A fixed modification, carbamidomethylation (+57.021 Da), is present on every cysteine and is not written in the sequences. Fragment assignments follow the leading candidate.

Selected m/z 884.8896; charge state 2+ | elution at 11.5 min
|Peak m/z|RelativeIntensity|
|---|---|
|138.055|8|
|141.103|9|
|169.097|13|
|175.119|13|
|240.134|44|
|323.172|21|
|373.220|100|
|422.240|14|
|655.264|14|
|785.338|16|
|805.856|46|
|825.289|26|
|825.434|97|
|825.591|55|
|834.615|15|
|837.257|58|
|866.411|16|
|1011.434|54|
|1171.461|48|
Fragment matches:
- 175.119: y1
- 373.220: y3
- 785.338: y6
- 1011.434: y8
- 1171.461: y9
- 805.856: y14^2+
- 141.103: AP-CO internal
- 169.097: AP internal
- 240.134: APA internal
Peptide candidates:
1) SAPAATVCPEHCDPTR (0.90)
Mods: only the fixed ones
Molecular formula: C71H113N23O26S2
Monoisotopic mass: 1767.7669 Da
Error: -1.2 ppm
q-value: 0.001
Species: Mus musculus
Observed mass: 1767.765 Da

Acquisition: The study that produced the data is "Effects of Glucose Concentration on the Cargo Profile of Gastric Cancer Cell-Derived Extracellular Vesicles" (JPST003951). Taxon: Mus musculus. Sample conditions: strain: GAN-KP gastric cancer cells; material: extracellular vesicles from conditioned medium. The protease here was trypsin. Data acquired on Q Exactive.